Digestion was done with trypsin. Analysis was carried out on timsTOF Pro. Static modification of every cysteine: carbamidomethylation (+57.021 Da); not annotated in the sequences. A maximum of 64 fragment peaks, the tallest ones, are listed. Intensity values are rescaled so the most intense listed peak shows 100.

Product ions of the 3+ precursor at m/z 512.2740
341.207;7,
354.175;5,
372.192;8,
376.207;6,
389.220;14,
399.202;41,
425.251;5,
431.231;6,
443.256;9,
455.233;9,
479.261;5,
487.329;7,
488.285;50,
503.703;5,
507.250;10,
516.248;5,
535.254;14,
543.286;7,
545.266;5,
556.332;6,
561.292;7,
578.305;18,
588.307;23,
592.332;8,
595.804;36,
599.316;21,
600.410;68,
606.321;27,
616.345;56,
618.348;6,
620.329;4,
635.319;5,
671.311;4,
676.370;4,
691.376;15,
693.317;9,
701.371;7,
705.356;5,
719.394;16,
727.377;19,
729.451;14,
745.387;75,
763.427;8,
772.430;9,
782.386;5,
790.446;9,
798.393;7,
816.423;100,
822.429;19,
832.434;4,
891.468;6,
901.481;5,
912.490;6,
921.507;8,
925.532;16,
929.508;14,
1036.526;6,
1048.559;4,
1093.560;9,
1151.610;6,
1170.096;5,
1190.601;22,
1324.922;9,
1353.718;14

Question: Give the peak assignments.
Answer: [(372.192, "y3-NH3"), (389.220, "y3"), (443.256, "b4"), (488.285, "y4"), (507.250, "int LETY"), (588.307, "b5-H2O"), (599.316, "y5-NH3"), (606.321, "b5"), (616.345, "y5"), (719.394, "b6"), (727.377, "y6-H2O"), (745.387, "y6"), (772.430, "b7-H2O"), (790.446, "b7"), (816.423, "y7"), (901.481, "b8-H2O"), (912.490, "y8-NH3"), (929.508, "y8")]

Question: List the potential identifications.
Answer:
1) VLETYLAEQVQNK	confident

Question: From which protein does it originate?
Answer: Eukaryotic translation initiation factor 3 subunit K (L916_15317, W2ICX3), residues 42 to 54; number of other genes with the same peptide: 1.

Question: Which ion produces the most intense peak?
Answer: Assignment for m/z 816.423: y7, i.e. the last 7 residues (AEQVQNK), charge 1+.